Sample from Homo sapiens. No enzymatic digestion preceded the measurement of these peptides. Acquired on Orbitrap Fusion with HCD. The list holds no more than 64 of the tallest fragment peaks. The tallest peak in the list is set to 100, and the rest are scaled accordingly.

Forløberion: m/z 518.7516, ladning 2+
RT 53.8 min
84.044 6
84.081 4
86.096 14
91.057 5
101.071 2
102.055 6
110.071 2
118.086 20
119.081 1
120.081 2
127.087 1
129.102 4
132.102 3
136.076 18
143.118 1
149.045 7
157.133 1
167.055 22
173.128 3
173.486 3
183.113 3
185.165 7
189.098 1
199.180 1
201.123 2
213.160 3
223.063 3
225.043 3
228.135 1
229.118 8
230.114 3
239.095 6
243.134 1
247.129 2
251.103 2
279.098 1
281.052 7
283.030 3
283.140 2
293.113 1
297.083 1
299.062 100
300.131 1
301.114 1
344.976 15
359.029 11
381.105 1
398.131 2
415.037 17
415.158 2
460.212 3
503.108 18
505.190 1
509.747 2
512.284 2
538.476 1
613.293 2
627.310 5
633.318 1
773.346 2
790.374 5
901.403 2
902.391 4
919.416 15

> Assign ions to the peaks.
118.086 -> y(1), 247.129 -> y(2), 213.160 -> b(2), 512.284 -> b(5), 627.310 -> b(6), 790.374 -> b(7), 919.416 -> b(8), 229.118 -> y(2)-H2O, 773.346 -> b(7)-NH3, 901.403 -> b(8)-H2O, 902.391 -> b(8)-NH3, 185.165 -> a(2), 509.747 -> p-H2O++, 300.131 -> internal NGQ, 301.114 -> internal GQD, 415.158 -> internal NGQD, 84.044 -> immonium E-H2O, 86.096 -> immonium L/I, 101.071 -> immonium Q, 102.055 -> immonium E, 136.076 -> immonium Y

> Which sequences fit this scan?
{"VINGQDYEV": "99%"}

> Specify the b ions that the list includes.
b2, b5, b6, b7 and b8.

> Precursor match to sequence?
Calculated m/z 518.7509 implies an error of +1.3 ppm.

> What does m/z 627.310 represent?
The ion b(6) gives the peak at m/z 627.310; it corresponds to the first 6 residues (VINGQD), charge 1+.